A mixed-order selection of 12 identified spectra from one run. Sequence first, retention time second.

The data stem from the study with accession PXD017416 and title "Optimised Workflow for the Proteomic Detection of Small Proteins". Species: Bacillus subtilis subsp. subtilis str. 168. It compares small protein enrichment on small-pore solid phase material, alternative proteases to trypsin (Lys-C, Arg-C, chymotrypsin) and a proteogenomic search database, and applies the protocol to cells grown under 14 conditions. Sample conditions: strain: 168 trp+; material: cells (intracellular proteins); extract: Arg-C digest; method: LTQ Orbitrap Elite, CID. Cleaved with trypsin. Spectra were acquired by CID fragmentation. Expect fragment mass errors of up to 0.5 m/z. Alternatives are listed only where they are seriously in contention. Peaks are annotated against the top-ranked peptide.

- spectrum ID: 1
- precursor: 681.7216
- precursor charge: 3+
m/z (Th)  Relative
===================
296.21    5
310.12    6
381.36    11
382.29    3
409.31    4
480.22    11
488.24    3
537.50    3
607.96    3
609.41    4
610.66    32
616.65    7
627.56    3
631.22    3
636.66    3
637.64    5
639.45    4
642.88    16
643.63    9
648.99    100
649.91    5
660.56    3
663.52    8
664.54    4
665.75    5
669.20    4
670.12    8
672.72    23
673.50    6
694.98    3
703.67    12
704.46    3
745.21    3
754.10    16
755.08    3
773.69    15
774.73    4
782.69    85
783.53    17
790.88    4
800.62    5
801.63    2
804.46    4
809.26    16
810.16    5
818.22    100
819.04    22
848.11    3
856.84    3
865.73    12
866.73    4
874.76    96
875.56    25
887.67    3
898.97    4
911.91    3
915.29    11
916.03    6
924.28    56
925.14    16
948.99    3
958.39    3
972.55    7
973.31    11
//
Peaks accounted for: 804.46 y7 | 703.67 y13^2+ | 754.10 y14^2+ +T | 782.69 y15^2+ +G | 818.22 y16^2+ +A | 874.76 y17^2+ +I | 924.28 y18^2+ +V | 972.55 y19^2+ +P | 648.99 y19^3+ | 296.21 b3 +VPV | 409.31 b4 +I | 480.22 b5 +A | 948.99 b19^2+ | 381.36 a4
Ranked matches:
#1 VPVIAGTGSNNTKDSIKLTK (confident, 99%)
RT: 23.2 min

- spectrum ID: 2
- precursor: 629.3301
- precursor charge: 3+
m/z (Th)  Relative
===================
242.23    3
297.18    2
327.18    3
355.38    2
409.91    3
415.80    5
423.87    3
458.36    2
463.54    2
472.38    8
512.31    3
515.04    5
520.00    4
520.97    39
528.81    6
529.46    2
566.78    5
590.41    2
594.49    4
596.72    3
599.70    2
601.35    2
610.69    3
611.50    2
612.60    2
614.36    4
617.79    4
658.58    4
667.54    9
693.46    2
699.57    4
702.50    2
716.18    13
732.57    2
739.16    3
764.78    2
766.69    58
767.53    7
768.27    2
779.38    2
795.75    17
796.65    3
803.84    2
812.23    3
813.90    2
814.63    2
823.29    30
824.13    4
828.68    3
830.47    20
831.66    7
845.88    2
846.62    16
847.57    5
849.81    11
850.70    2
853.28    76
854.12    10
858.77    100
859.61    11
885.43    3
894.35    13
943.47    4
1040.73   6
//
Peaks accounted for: 297.18 y2 +DY | 667.54 y5 +KEL | 830.47 y6 +Y | 1040.73 y8 +PL | 520.97 y8^2+ | 594.49 y9^2+ +F | 658.58 y10^2+ +K | 716.18 y11^2+ +D | 766.69 y12^2+ +T | 823.29 y13^2+ +L | 858.77 y14^2+ +A | 894.35 y15^2+ +A | 242.23 b3 +VAA | 355.38 b4 +L | 699.57 b7 +TDK | 846.62 b8 +F | 423.87 b8^2+ | 610.69 b11^2+ +PLY | 739.16 b13^2+ +KE | 795.75 b14^2+ +L | 853.28 b15^2+ +D | 849.81 y14-18^2+ | 831.66 y6 iso1 | 847.57 b8 iso1
Ranked matches:
#1 VAALTDKFPLYKELDY (confident, 99%)
RT: 45.7 min

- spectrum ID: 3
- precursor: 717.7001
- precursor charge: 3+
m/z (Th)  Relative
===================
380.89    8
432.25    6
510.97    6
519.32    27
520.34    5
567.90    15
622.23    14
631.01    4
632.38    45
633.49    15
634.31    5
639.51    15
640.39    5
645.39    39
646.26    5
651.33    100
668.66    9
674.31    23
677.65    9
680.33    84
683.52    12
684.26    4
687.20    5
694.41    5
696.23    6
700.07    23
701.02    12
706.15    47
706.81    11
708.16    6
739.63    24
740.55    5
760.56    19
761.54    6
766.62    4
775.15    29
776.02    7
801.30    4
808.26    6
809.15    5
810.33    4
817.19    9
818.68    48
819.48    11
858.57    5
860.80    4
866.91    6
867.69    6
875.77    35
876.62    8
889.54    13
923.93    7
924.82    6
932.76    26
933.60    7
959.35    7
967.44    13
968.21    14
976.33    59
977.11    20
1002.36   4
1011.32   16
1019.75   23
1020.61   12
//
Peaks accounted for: 432.25 y4 | 519.32 y5 +S | 632.38 y6 +L | 380.89 y7^2+ +K | 889.54 y8 +E | 1020.61 y9 +M | 567.90 y10^2+ +N | 739.63 y13^2+ +SQK | 775.15 y14^2+ +A | 818.68 y15^2+ +S | 875.77 y16^2+ +N | 976.33 y18^2+ +SN | 651.33 y18^3+ | 1019.75 y19^2+ +S | 680.33 y19^3+ | 674.31 b7 | 817.19 b15^2+ | 622.23 y17^3+ or b18^3+ | 760.56 y7 or b14^2+ | 932.76 y17^2+ or b18^2+ | 520.34 y5 iso1 | 633.49 y6 iso1
Ranked matches:
#1 LSSNNSASQKNMEKLSSGLR (confident, 99%)
RT: 17.5 min

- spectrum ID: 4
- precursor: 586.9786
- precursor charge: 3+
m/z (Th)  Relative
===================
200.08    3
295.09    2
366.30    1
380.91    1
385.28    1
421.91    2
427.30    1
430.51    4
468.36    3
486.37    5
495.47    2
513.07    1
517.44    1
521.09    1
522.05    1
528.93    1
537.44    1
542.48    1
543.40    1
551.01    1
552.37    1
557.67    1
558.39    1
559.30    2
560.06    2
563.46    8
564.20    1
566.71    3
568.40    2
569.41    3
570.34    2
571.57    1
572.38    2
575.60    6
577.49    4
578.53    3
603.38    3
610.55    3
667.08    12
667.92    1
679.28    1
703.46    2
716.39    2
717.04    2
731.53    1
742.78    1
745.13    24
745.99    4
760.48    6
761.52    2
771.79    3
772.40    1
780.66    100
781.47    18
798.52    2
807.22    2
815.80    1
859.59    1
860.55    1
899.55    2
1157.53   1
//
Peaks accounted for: 603.38 y5 | 610.55 y10^2+ | 667.08 y11^2+ +I | 716.39 y12^2+ +V | 745.13 y13^2+ +G | 780.66 y14^2+ +A | 563.46 y15^3+ +K | 200.08 b2 +AK | 486.37 y8-18^2+
Ranked matches:
#1 AKAGVITEEEKAEQQK (confident, 99%)
RT: 11.6 min

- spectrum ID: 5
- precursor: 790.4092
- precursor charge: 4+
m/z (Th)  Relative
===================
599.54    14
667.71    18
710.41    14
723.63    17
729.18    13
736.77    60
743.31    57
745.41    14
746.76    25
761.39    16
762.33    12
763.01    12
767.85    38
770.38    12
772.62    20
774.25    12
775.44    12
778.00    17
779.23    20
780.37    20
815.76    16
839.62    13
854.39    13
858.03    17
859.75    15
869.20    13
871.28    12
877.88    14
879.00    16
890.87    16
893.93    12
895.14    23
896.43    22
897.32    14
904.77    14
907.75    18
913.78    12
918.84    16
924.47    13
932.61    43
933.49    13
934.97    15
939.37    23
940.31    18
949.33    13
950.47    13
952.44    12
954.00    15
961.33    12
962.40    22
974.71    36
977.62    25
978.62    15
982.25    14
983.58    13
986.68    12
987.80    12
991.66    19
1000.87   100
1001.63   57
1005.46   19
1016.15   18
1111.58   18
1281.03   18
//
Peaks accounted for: 599.54 y5 | 746.76 y6 +F | 859.75 y7 +L | 974.71 y8 +D | 1111.58 y9 +H | 952.44 y16^2+ | 1000.87 y17^2+ +P | 743.31 y19^3+ +VK | 932.61 b8 | 1281.03 b22^2+ | 767.85 b20^3+ or b13^2+ | 933.49 b8 iso1
Ranked matches:
#1 TDKKNETDVKPDYIISSLHDLFPILEK (confident, 99%)
RT: 59.0 min

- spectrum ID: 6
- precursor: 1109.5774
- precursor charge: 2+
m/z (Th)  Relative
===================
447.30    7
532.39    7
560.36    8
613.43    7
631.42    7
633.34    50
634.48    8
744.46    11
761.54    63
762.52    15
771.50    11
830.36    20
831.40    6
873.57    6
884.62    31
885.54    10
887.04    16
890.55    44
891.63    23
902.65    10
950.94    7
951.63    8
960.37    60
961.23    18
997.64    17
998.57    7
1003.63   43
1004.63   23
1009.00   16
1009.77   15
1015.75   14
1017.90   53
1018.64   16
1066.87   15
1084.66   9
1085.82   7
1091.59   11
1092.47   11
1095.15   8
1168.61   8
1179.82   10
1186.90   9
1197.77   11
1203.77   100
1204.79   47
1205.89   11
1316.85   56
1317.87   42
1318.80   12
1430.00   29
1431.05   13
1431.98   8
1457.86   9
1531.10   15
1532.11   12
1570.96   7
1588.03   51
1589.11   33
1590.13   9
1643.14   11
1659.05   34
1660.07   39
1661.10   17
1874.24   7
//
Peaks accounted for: 633.34 y6 | 761.54 y7 +K | 890.55 y8 +E | 1003.63 y9 +L | 1203.77 y11 +SL | 1316.85 y12 +L | 1430.00 y13 +L | 1531.10 y14 +T | 1588.03 y15 +G | 1659.05 y16 +A | 830.36 y16^2+ | 960.37 y18^2+ +FI | 1017.90 y19^2+ +D | 447.30 b4 | 560.36 b5 +I | 631.42 b6 +A | 902.65 b9 +GTL | 1015.75 b10 +L | 1457.86 b14 | 1643.14 b16 +KG | 744.46 y7-17 | 873.57 y8-17 | 1570.96 y15-17 | 613.43 b6-18 | 771.50 b8-18 | 884.62 b9-18 | 997.64 b10-18 | 1084.66 b11-18 | 1197.77 b12-18 | 532.39 a5 | 634.48 y6 iso1 | 762.52 y7 iso1 | 885.54 b9-18 iso1 | 891.63 y8 iso1 | 998.57 b10-18 iso1 | 1004.63 y9 iso1 | 1085.82 b11-18 iso1 | 1204.79 y11 iso1 | 1317.87 y12 iso1 | 1431.05 y13 iso1 | 1532.11 y14 iso1 | 1589.11 y15 iso1 | 1660.07 y16 iso1
Ranked matches:
#1 SPDFIAGTLLSLLEKGTENGR (confident, 99%)
RT: 67.6 min

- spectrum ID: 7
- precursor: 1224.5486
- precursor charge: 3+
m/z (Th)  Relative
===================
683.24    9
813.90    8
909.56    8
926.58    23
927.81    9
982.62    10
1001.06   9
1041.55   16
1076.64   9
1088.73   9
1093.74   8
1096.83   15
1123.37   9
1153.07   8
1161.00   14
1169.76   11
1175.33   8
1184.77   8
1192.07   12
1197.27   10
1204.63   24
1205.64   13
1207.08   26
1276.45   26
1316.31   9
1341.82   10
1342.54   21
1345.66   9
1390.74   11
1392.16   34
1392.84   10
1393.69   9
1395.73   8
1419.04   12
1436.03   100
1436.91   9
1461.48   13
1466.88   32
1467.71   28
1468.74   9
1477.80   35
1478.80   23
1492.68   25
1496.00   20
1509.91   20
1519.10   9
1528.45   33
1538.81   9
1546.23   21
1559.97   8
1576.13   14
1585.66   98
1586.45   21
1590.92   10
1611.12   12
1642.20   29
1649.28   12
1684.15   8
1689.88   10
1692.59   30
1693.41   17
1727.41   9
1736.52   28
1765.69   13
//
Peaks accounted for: 683.24 y6 | 926.58 y8 +NE | 1041.55 y9 +D | 1204.63 y10 +Y | 1390.74 y11 +W | 1477.80 y12 +S | 1590.92 y13 +I | 1689.88 y14 +V | 1096.83 y19^2+ | 1276.45 y22^2+ +VME | 1341.82 y23^2+ +M | 1392.16 y24^2+ +T | 1436.03 y25^2+ +S | 1492.68 y26^2+ +L | 1585.66 y28^2+ +DA | 1642.20 y29^2+ +I | 1316.31 b24^2+ | 1538.81 b28^2+ | 1093.74 a11 | 1692.59 y30^2+ or b31^2+ | 1205.64 y10 iso1 | 1478.80 y12 iso1
Ranked matches:
#1 NSSTIDALSTMVMEGSMVKVISWYDNESGYSNR (confident, 99%)
RT: 81.5 min

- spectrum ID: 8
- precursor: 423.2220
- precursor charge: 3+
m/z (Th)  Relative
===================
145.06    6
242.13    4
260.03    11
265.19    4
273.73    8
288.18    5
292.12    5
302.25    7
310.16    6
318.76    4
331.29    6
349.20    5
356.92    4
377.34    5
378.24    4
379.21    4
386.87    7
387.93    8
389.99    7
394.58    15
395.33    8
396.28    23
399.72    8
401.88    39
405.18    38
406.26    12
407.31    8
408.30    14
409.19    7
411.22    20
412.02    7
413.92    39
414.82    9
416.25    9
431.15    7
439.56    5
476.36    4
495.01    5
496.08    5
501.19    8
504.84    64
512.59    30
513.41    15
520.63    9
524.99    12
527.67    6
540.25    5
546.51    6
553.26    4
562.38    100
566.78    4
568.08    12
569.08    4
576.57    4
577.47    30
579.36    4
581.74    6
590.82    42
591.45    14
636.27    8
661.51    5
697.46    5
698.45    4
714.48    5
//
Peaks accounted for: 546.51 y5 | 661.51 y6 +D | 504.84 y9^2+ +FSI | 562.38 y10^2+ +D | 590.82 y11^2+ +G | 394.58 y11^3+ | 145.06 b2 +SG | 260.03 b3 +D | 405.18 b8^2+ | 242.13 b3-18 | 396.28 b8-18^2+
Ranked matches:
#1 SGDFSIDSAIKK (confident, 99%)
RT: 27.7 min

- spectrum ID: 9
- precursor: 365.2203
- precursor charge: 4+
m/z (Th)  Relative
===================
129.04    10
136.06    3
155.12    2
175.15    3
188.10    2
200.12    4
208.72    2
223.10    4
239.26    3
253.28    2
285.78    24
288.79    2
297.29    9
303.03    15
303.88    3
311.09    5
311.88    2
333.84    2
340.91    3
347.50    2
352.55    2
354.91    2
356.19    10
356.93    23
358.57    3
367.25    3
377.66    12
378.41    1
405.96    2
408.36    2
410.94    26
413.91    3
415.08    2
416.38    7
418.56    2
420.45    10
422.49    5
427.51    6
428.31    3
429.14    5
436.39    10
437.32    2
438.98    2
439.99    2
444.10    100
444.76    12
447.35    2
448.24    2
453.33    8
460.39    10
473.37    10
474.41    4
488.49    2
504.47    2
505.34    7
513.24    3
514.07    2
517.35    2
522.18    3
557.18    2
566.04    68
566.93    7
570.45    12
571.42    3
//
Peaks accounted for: 175.15 y1 +R | 416.38 y3 +LK | 473.37 y4 +G | 570.45 y5 +P | 285.78 y5^2+ | 367.25 y6^2+ +Y | 410.94 y7^2+ +S | 460.39 y8^2+ +V | 517.35 y9^2+ +N | 566.04 y10^2+ +P | 377.66 y10^3+ | 420.45 y11^3+ +K | 444.10 y12^3+ +A | 200.12 b2 +KA | 444.76 b8^2+ | 136.06 imm Y | 474.41 y4 iso1 | 571.42 y5 iso1
Ranked matches:
#1 KAKPNVSYPGLKR (confident, 99%)
RT: 10.8 min

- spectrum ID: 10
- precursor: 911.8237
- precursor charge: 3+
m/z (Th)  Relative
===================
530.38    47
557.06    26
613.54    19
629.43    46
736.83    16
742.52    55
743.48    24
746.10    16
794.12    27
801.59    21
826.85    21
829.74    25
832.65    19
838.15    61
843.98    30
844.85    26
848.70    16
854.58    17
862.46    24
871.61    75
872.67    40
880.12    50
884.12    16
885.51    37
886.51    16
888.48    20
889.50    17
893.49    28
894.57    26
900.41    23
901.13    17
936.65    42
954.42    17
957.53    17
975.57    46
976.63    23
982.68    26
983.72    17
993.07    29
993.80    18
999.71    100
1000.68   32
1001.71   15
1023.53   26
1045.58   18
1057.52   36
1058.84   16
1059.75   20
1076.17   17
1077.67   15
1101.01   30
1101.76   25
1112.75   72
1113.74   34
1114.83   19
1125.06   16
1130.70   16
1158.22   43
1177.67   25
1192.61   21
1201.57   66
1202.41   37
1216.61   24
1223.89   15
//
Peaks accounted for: 530.38 y4 | 629.43 y5 +V | 742.52 y6 +L | 871.61 y7 +E | 999.71 y8 +Q | 1112.75 y9 +L | 557.06 y9^2+ | 613.54 y10^2+ +I | 829.74 y14^2+ | 880.12 y15^2+ +T | 936.65 y16^2+ +I | 993.07 y17^2+ +I | 1057.52 y18^2+ +K | 1101.01 y19^2+ +S | 1201.57 y21^2+ +SN | 843.98 y22^3+ +Q | 862.46 b8 | 975.57 b9 +I | 1177.67 b11 +TT | 854.58 y7-17 | 957.53 b9-18 | 746.10 b14-18^2+ | 743.48 y6 iso1 | 872.67 y7 iso1 | 976.63 b9 iso1 | 1000.68 y8 iso1 | 1113.74 y9 iso1
Ranked matches:
#1 GFQSNSKIITTSDEILQELVNLKR (confident, 99%)
RT: 54.5 min

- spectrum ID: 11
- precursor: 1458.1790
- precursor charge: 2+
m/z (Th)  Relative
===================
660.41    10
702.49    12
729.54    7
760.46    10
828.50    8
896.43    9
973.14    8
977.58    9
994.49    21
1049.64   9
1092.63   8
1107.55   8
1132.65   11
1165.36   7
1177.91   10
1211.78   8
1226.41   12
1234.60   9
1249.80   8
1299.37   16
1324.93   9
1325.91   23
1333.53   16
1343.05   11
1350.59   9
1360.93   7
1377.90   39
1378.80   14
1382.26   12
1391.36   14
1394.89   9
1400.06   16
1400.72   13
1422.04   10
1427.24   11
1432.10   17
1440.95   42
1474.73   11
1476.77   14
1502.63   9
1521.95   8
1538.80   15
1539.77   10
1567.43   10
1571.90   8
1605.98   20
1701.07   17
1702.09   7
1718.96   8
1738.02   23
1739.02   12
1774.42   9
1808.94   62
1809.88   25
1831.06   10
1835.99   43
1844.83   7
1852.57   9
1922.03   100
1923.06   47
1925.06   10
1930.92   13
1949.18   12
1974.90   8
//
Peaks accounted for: 994.49 y9 | 1107.55 y10 +I | 1249.80 y12 +AA | 1377.90 y13 +K | 1476.77 y14 +V | 1605.98 y15 +E | 1835.99 y17 +TE | 1949.18 y18 +I | 896.43 b8 | 1538.80 b14 | 1738.02 b16 +KA | 1808.94 b17 +A | 1922.03 b18 +I | 1299.37 b24^2+ | 977.58 y9-17 | 1360.93 y13-17 | 1378.80 y13 iso1 | 1539.77 b14 iso1 | 1739.02 b16 iso1 | 1809.88 b17 iso1 | 1923.06 b18 iso1
Ranked matches:
#1 SEEFSSTQAITEEVKAAIMSENTISNV (confident, 99%)
RT: 61.3 min

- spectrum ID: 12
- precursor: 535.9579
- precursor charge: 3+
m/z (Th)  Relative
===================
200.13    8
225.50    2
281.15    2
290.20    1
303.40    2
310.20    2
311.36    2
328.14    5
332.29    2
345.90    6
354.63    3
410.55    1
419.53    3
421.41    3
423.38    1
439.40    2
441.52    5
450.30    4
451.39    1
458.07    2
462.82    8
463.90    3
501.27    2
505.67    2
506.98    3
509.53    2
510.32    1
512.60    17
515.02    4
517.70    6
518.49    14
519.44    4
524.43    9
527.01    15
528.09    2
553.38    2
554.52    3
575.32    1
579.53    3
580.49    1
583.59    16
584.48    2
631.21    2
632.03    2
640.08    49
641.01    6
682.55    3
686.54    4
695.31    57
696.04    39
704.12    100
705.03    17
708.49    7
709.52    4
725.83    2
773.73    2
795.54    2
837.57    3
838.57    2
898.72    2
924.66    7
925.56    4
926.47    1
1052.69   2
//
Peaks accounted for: 450.30 y3 +FKR | 579.53 y4 +E | 708.49 y5 +E | 837.57 y6 +E | 419.53 y6^2+ | 924.66 y7 +S | 462.82 y7^2+ | 527.01 y8^2+ +Q | 583.59 y9^2+ +I | 640.08 y10^2+ +L | 704.12 y11^2+ +Q | 512.60 y12^3+ +K | 200.13 b2 +AK | 328.14 b3 +Q | 554.52 b5 +LI | 682.55 b6 +Q | 310.20 b3-18 | 695.31 y11-18^2+ or y11-17^2+ | 451.39 y3 iso1 | 580.49 y4 iso1 | 709.52 y5 iso1 | 838.57 y6 iso1 | 925.56 y7 iso1
Ranked matches:
#1 AKQLIQSEEEFKR (confident, 99%)
RT: 16.6 min